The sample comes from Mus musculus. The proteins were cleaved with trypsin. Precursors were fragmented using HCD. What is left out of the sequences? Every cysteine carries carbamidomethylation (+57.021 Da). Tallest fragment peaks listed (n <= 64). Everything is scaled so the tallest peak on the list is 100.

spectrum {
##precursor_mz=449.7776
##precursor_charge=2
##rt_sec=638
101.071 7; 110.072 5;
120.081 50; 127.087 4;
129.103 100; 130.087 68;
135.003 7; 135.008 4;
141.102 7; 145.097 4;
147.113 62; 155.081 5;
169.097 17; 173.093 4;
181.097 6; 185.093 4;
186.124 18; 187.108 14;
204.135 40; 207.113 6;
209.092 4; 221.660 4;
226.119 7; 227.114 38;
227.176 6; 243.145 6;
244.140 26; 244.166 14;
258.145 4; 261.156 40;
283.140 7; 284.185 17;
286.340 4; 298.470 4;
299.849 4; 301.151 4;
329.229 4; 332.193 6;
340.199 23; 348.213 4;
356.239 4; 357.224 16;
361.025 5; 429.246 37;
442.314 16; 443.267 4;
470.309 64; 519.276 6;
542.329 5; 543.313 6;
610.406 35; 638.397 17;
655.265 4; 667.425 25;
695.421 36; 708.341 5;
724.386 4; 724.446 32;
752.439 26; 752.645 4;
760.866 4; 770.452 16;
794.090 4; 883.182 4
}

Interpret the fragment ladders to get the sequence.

The neutral mass of the precursor (m/z 449.7776, 2+) is 897.541 Da.

y series, read from the C-terminus, beginning at water plus a proton (19.018):
y1 147.113: +128.095 = K
y2 204.135: +57.022 = G
y3 261.156: +57.021 = G
y4 332.193: +71.037 = A
y5 429.246: +97.053 = P
y6 542.329: +113.083 = L/I
Mass difference, last y ion to MH+: 356.22 = a gap, not read here

b ladder (N-terminus first), start = proton (1.007):
b2 244.140: +243.133 = possibly D + K, or R + S
b3 357.224: +113.084 = L/I
b4 470.309: +113.085 = L/I
b6 638.397: +168.088 = possibly A + P
b7 695.421: +57.024 = G
b8 752.439: +57.018 = G
Last b ion to MH+ minus water: 128.10 = K

Combined: (243.133 Da)LLPAGGK. These steps give only the mass of each gap. L stands for leucine or isoleucine, which have the same mass.

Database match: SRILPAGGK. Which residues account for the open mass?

243.133 Da is SR, whose residues add up to 243.133.
Total: 897.540 Da calculated, 897.541 Da from the precursor.

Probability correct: 0.99
Labelled peaks:
- 129.10: y1-18
- 130.09: y1-17
- 141.10: PA-28 internal
- 147.11: y1
- 169.10: PA internal
- 186.12: y2-18
- 187.11: y2-17
- 204.14: y2
- 226.12: PAG internal
- 227.11: b2-17
- 227.18: IL internal
- 243.15: y3-18
- 244.14: b2
- 261.16: y3
- 283.14: PAGG internal
- 284.19: b5(2+)
- 329.23: a3
- 332.19: y4
- 340.20: b3-17
- 348.21: b7(2+)
- 357.22: b3
- 429.25: y5
- 442.31: a4
- 470.31: b4
- 542.33: y6
- 610.41: a6
- 638.40: b6
- 667.43: a7
- 695.42: b7
- 724.45: a8
- 752.44: b8